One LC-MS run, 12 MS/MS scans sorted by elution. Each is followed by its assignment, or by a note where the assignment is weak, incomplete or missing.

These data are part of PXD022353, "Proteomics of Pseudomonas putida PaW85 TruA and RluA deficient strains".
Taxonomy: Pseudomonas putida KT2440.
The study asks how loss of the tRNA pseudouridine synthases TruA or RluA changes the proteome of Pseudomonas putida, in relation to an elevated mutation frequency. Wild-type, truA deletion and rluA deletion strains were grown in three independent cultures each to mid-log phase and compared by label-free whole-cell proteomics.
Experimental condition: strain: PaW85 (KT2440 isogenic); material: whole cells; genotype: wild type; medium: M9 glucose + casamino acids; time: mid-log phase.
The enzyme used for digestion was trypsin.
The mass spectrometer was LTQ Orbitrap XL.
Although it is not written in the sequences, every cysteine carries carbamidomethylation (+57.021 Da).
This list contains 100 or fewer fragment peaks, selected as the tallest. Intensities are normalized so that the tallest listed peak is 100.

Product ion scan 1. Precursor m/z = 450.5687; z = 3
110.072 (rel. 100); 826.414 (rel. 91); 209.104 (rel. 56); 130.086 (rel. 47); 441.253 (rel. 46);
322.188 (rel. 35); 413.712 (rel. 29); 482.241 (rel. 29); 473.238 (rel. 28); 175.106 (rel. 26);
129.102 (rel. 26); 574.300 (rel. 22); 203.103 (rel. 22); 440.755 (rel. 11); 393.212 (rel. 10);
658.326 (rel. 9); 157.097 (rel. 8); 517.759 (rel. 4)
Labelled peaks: 110.07 is immonium H, 175.11 is a2, 203.10 is b2, 209.10 is int AH, 322.19 is int IAH, 413.71 is y8 2+, 473.24 is y9-H2O 2+, 482.24 is y9 2+, 517.76 is y10 2+, 574.30 is y11 2+, 658.33 is y6, 826.41 is y8
Likeliest peptide: TTIAHPATTSHGR
Assignment confidence: very likely, 90%
Competing matches: n/a
Modified residues: none | Elemental formula: C56H92N20O19 | Share of listed intensity explained: 75% | Backbone bonds with an ion: 5 of 12 | Species: Pseudomonas putida

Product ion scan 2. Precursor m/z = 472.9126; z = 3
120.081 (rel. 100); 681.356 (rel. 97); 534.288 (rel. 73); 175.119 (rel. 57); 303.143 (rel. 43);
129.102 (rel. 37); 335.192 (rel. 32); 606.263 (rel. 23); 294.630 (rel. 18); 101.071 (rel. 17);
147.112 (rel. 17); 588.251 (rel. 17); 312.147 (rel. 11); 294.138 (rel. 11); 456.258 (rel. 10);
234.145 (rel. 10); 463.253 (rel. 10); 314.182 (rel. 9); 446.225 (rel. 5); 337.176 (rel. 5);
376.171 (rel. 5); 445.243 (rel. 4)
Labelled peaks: 101.07 is a1, 120.08 is immonium F, 129.10 is y1-H2O, 147.11 is y1, 234.15 is y2, 303.14 is b5-H2O 2+, 312.15 is b5 2+, 335.19 is y3, 376.17 is b3-H2O, 445.24 is y4-H2O, 446.23 is y4-NH3, 463.25 is y4, 534.29 is y5, 606.26 is b5-NH3, 681.36 is y6
Likeliest peptide: QQHQTLFAQTSK
Assignment confidence: near certain, 99%
Competing matches: n/a
Modified residues: none | Elemental formula: C61H97N19O20 | Share of listed intensity explained: 79% | Backbone bonds with an ion: 7 of 11 | Species: Pseudomonas putida

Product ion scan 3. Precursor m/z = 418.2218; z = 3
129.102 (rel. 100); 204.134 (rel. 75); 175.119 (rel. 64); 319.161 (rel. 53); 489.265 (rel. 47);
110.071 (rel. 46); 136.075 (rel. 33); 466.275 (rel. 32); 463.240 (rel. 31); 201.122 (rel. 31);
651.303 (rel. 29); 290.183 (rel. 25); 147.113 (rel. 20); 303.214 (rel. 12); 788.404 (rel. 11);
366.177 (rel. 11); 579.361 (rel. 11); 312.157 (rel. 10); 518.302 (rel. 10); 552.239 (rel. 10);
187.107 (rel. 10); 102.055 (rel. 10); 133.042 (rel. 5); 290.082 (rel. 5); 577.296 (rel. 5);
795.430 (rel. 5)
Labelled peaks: 110.07 is immonium H, 129.10 is y1-H2O, 147.11 is y1, 187.11 is a2, 204.13 is y2, 319.16 is y3, 366.18 is int DLH, 463.24 is y9 2+, 489.27 is y5, 577.30 is y11 2+, 651.30 is b6
Likeliest peptide: VDLHDAIAVDGK
Assignment confidence: near certain, 99%
Competing matches: n/a
Modified residues: none | Elemental formula: C54H89N15O19 | Share of listed intensity explained: 61% | Backbone bonds with an ion: 7 of 11 | Species: Pseudomonas putida

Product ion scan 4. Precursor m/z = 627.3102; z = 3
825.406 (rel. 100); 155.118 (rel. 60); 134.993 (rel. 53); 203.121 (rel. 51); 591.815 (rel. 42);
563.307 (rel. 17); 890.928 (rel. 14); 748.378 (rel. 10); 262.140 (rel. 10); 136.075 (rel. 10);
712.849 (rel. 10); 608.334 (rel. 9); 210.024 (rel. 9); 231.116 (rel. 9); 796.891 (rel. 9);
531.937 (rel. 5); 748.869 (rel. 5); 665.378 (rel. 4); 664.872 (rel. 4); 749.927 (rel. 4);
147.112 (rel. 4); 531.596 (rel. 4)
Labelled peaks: 136.08 is immonium Y, 147.11 is y1, 203.12 is a2, 231.12 is b2, 262.14 is y2, 712.85 is y12 2+, 748.38 is y13 2+, 796.89 is y14 2+, 825.41 is y15 2+, 890.93 is y16 2+
Likeliest peptide: VMGPAYADREQSSLLDK
Assignment confidence: very likely, 90%
Competing matches: n/a
Modified residues: none | Elemental formula: C80H130N22O28S | Share of listed intensity explained: 51% | Backbone bonds with an ion: 7 of 16 | Species: Pseudomonas putida

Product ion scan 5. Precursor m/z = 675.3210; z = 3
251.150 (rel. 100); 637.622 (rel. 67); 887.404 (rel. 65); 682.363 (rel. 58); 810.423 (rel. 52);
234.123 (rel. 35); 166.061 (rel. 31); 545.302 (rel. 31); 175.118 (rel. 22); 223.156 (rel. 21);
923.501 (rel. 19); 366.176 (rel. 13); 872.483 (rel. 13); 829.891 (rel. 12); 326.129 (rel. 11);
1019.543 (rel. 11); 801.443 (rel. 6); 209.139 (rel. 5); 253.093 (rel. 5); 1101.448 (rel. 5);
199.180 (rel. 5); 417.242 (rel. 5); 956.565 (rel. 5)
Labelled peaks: 175.12 is y1, 223.16 is a2, 251.15 is b2, 253.09 is int HD, 366.18 is b3, 417.24 is y3, 545.30 is y4, 637.62 is y15 3+, 682.36 is y5, 810.42 is y6, 829.89 is y13 2+, 887.40 is y14 2+, 923.50 is y7, 1101.45 is b9
Likeliest peptide: LHDFDDTEQIQHQLER
Assignment confidence: near certain, 99%
Competing matches: n/a
Modified residues: none | Elemental formula: C86H130N26O31 | Share of listed intensity explained: 80% | Backbone bonds with an ion: 9 of 15 | Species: Pseudomonas putida
Probably mixed in: MGHAGAIISGGKGTADEKFAALQDAGVK (4+), giving 326.13 is b3, 801.44 is y8, 872.48 is y9, 1019.54 is y10

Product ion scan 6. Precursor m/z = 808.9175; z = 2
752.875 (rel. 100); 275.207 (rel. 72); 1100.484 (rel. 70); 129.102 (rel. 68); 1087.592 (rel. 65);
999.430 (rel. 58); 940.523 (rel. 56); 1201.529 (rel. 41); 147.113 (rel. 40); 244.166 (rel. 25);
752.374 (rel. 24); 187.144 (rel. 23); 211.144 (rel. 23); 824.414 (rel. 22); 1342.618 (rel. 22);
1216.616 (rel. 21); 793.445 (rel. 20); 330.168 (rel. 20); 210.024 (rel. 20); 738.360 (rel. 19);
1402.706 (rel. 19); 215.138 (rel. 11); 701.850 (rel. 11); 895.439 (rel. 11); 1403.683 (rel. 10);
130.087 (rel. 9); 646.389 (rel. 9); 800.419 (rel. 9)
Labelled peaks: 129.10 is y1-H2O, 130.09 is y1-NH3, 147.11 is y1, 187.14 is a2, 215.14 is b2, 275.21 is y2, 330.17 is b3, 646.39 is y5, 701.85 is y11 2+, 752.37 is y12 2+, 793.45 is y6, 800.42 is p-NH3 2+, 940.52 is y7, 1087.59 is y8, 1216.62 is y9, 1342.62 is b11, 1402.71 is y11
Likeliest peptide: LTDAEFFFKQDKK
Assignment confidence: near certain, 99%
Competing matches: n/a
Modified residues: none | Elemental formula: C76H113N17O22 | Share of listed intensity explained: 56% | Backbone bonds with an ion: 10 of 12 | Species: Pseudomonas putida

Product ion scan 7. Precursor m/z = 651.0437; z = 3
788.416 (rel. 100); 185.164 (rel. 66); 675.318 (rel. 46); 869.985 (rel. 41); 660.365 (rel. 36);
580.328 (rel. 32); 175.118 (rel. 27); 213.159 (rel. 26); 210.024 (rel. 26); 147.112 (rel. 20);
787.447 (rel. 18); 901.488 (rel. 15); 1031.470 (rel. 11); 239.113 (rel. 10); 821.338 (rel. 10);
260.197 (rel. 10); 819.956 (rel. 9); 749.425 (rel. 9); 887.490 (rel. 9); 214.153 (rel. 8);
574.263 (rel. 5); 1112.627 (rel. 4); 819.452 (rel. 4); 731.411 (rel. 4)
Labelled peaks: 147.11 is y1, 185.16 is a2, 213.16 is b2, 214.15 is y4-NH3 2+, 260.20 is y2, 580.33 is y16 3+, 731.41 is b7-H2O, 749.43 is b7, 787.45 is y7, 819.45 is y15 2+, 869.99 is y16 2+
Likeliest peptide: IVTHQGLLSSKDVELAIK
Assignment confidence: very likely, 90%
Competing matches: n/a
Modified residues: none | Elemental formula: C87H151N23O27 | Share of listed intensity explained: 44% | Backbone bonds with an ion: 6 of 17 | Species: Pseudomonas putida

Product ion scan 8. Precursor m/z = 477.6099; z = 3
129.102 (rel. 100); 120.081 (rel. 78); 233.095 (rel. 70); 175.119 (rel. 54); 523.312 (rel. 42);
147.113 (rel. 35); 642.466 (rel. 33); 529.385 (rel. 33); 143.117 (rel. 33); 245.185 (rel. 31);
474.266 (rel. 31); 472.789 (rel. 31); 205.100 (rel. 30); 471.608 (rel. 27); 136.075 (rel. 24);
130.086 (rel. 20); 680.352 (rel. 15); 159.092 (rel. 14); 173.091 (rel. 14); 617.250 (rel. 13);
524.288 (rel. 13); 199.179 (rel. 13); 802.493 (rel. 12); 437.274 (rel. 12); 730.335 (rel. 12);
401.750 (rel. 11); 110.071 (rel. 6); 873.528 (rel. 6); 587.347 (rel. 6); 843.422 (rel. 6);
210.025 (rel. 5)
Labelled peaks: 129.10 is y1-H2O, 130.09 is y1-NH3, 147.11 is y1, 401.75 is y6 2+, 437.27 is y7 2+, 471.61 is p-H2O 3+, 472.79 is y8 2+, 523.31 is y9 2+, 529.39 is y4, 642.47 is y5, 802.49 is y6, 873.53 is y7
Likeliest peptide: QSAVTAACLLLRK
Assignment confidence: near certain, 99%
Competing matches: n/a
Modified residues: only the fixed ones | Elemental formula: C61H111N19O18S | Share of listed intensity explained: 44% | Backbone bonds with an ion: 7 of 12 | Species: Pseudomonas putida

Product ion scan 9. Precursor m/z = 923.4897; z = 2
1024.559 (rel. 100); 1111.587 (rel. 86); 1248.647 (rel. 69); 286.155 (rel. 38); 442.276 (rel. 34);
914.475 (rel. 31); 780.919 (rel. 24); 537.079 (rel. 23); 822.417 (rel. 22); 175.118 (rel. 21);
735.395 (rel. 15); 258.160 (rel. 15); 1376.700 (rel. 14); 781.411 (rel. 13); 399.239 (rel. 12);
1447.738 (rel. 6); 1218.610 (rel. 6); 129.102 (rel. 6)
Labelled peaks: 175.12 is y1, 258.16 is a2, 286.16 is b2, 399.24 is b3, 442.28 is y4, 735.40 is b6, 780.92 is y14 2+, 822.42 is b7, 914.48 is p-H2O 2+, 1024.56 is y9, 1111.59 is y10, 1218.61 is b11, 1248.65 is y11, 1376.70 is y12, 1447.74 is y13
Likeliest peptide: WVLAQHSPAEVWPVAR
Assignment confidence: near certain, 99%
Competing matches: n/a
Modified residues: none | Elemental formula: C87H128N24O21 | Share of listed intensity explained: 92% | Backbone bonds with an ion: 9 of 15 | Species: Pseudomonas putida

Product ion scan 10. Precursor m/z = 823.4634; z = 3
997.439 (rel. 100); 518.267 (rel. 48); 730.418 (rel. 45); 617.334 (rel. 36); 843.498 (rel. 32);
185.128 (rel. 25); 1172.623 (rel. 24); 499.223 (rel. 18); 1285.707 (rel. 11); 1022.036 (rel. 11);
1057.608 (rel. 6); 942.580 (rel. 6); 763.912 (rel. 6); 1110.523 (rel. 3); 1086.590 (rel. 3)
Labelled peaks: 185.13 is b2, 518.27 is y5, 617.33 is y6, 730.42 is y7, 763.91 is b15 2+, 843.50 is y8, 942.58 is y9, 1022.04 is y20 2+, 1057.61 is y10, 1172.62 is y11, 1285.71 is y12
Likeliest peptide: IALKDAGIDASKIDDVILVGGQTR
Assignment confidence: very likely, 90%
Competing matches: n/a
Modified residues: none | Elemental formula: C107H186N30O36 | Share of listed intensity explained: 67% | Backbone bonds with an ion: 10 of 23 | Species: Pseudomonas putida

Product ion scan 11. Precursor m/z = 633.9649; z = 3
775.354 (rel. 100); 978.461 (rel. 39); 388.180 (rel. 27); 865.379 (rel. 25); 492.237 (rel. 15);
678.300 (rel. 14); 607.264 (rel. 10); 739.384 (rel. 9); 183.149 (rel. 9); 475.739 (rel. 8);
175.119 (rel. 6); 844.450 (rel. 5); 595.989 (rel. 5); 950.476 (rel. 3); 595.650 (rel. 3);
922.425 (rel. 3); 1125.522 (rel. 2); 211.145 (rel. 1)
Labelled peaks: 175.12 is y1, 388.18 is y6 2+, 492.24 is y3, 607.26 is y4, 678.30 is y5, 775.35 is y6, 865.38 is b8, 922.43 is y7, 978.46 is b9, 1125.52 is b10
Likeliest peptide: AAQIDHDNLFPADMWR
Assignment confidence: very likely, 90%
Competing matches: n/a
Modified residues: none | Elemental formula: C84H122N24O25S | Share of listed intensity explained: 84% | Backbone bonds with an ion: 7 of 15 | Species: Pseudomonas putida

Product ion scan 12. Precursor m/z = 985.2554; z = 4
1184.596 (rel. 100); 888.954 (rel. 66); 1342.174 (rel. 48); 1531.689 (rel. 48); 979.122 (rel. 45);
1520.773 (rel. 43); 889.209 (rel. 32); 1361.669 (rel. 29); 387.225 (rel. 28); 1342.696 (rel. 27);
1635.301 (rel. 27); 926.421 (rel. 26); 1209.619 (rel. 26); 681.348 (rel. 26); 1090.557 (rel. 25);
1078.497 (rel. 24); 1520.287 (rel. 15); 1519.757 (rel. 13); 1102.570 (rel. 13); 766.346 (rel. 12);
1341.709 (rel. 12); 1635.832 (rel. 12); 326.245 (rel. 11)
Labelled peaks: 387.23 is b4, 681.35 is y11 2+, 1102.57 is y19 2+, 1184.60 is y32 3+, 1209.62 is y21 2+, 1341.71 is y23 2+, 1361.67 is y11, 1519.76 is y27 2+, 1520.77 is b15
Likeliest peptide: LTATPSVTEGGEITYTITLTNKDGLPINNHSELYFK
Assignment confidence: toss-up, 60%
Competing matches: something unlisted - toss-up, 40%